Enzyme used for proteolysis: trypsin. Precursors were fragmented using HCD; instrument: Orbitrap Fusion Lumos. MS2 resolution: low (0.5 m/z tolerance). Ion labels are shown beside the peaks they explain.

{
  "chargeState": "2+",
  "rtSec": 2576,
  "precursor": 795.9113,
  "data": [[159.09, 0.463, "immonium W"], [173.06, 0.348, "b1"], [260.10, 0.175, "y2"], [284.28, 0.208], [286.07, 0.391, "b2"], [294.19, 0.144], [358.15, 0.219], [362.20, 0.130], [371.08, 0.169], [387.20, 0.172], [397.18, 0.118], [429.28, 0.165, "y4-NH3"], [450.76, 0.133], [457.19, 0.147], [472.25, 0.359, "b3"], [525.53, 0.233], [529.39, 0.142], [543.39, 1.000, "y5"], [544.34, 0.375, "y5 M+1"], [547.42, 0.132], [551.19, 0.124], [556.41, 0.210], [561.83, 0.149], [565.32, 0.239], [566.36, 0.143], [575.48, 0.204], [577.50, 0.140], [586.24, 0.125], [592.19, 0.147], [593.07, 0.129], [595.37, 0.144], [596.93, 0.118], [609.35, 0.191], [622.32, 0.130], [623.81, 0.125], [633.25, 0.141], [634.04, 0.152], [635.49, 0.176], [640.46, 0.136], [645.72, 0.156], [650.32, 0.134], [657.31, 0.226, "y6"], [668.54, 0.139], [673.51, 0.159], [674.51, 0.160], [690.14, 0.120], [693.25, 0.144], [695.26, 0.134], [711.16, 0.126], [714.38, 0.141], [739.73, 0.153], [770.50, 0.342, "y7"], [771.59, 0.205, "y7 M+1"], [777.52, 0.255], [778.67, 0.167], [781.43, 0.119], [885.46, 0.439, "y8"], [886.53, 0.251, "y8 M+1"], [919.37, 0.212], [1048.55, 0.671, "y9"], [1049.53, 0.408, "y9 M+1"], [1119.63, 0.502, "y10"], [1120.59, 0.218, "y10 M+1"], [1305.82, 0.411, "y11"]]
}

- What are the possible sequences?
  {"[Carbamyl]-EIWAYDLNPSVIK": "high"}

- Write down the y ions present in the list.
  y2, y5, y6, y7, y8, y9, y10 and y11.

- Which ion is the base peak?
  The annotation at m/z 543.39 is y5, which stands for the last 5 residues (PSVIK), charge 1+.

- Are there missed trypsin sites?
  There are none.